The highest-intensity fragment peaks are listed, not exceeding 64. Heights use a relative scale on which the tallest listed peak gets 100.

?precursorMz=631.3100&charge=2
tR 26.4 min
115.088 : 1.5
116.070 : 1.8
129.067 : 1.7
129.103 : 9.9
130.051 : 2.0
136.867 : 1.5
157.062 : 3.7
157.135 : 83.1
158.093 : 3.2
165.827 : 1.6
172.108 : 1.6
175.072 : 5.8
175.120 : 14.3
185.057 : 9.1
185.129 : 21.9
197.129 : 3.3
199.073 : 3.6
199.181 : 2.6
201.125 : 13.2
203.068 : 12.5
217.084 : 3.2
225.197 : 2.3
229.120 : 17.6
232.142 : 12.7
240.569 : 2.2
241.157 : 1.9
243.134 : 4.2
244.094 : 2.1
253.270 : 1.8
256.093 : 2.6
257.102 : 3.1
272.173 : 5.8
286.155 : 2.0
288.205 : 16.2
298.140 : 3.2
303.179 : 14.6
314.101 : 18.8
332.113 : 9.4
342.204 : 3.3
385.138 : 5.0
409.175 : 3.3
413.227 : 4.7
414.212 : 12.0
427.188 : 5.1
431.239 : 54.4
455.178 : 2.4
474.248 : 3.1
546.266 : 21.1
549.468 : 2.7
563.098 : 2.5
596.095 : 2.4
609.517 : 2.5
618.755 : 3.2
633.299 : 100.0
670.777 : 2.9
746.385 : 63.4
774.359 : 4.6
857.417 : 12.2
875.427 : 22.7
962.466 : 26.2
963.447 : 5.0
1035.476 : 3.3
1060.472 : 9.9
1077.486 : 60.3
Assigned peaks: 175.120: y1, 232.142: y2, 303.179: y3, 431.239: y4, 546.266: y5, 633.299: y6, 746.385: y7, 875.427: y8, 962.466: y9, 1077.486: y10, 185.129: b2, 158.093: y1-NH3, 286.155: y3-NH3, 413.227: y4-H2O, 414.212: y4-NH3, 857.417: y8-H2O, 157.135: a2, 129.067: int(AG), 175.072: int(N[Deamidated]S-CO), 185.057: int(N[Deamidated]S-H2O), 199.073: int(SE-H2O), 201.125: int(LS), 203.068: int(N[Deamidated]S), 217.084: int(SE), 229.120: int(LN[Deamidated]), 243.134: int(EL), 244.094: int(DQ), 314.101: int(N[Deamidated]SE-H2O), 332.113: int(N[Deamidated]SE)
Candidates:
* ALN[Deamidated]SELSDQAGR	0.99
Modified residues: deamidation on N3
Formula: C50H84N16O22
Monoisotopic mass: 1260.5946 Da
Precursor error: +8.6 ppm
From protein: Zinc transporter ZIP12 (SLC39A12, Q504Y0)
Residues: 491-502
Neutral mass: 1260.605 Da

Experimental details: Taxonomy: Homo sapiens. Fragmentation: HCD.